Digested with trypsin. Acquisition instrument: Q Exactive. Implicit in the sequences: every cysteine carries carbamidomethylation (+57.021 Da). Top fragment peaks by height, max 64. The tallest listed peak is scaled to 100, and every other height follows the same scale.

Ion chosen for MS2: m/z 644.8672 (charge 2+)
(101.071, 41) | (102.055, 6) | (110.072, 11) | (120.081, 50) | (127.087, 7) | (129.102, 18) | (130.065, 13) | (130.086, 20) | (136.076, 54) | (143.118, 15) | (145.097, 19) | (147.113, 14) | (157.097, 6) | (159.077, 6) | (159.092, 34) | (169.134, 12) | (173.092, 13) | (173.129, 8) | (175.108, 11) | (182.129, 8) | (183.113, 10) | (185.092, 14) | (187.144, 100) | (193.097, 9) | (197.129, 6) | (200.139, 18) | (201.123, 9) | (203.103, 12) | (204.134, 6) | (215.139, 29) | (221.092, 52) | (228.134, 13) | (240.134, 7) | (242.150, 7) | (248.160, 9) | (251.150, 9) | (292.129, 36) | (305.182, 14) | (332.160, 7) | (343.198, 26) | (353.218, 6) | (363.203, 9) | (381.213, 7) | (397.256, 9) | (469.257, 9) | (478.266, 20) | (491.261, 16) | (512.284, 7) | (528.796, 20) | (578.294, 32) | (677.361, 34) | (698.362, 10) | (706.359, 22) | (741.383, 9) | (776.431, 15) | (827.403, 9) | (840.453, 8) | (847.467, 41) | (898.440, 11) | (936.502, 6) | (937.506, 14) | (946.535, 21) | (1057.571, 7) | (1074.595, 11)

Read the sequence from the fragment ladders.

Neutral mass 1287.720 Da (precursor m/z 644.8672, 2+).

In the y series, reading runs from the C-terminus and begins at water plus a proton (19.018):
y1 147.113: +128.095 = K
y2 248.160: +101.047 = T
y3 305.182: +57.022 = G
y4 491.261: +186.079 = W
y5 578.294: +87.033 = S
y6 677.361: +99.067 = V
y7 776.431: +99.070 = V
y8 847.467: +71.036 = A
y9 946.535: +99.068 = V
y10 1074.595: +128.060 = Q
Last y ion to whole peptide (MH+): 214.13 = a gap that fits L/I + T (order open)

b ladder, read from the N-terminal end, beginning with a proton (1.007):
b2 215.139: +214.132 = a gap that fits L/I + T (order open)
b3 343.198: +128.059 = Q

Together the steps give [gap 214.132]QVAVVSWGTK, with each open stretch written as its mass.

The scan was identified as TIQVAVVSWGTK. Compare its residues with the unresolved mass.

214.132 = TI (calculated 214.132)
The peptide's calculated mass is 1287.719 Da.

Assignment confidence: near certain
Marked peaks: 101.071 is imm(Q), 129.102 is y1-H2O, 130.086 is y1-NH3, 147.113 is y1, 159.077 is int. GT, 159.092 is imm(W), 187.144 is a2, 197.129 is b2-H2O, 200.139 is int. QV-CO, 215.139 is b2, 228.134 is int. QV, 242.150 is int. IQ, 248.160 is y2, 305.182 is y3, 343.198 is b3, 491.261 is y4, 528.796 is y10-H2O(2+), 578.294 is y5, 677.361 is y6, 776.431 is y7, 847.467 is y8, 946.535 is y9, 1057.571 is y10-NH3, 1074.595 is y10
Probably co-isolated: YGAVWTGDNAAEWDHLK (3+, m/z 644.97): 221.092 is b2, 292.129 is b3, 397.256 is y3, 512.284 is y4, 698.362 is y5, 827.403 is y6, 898.440 is y7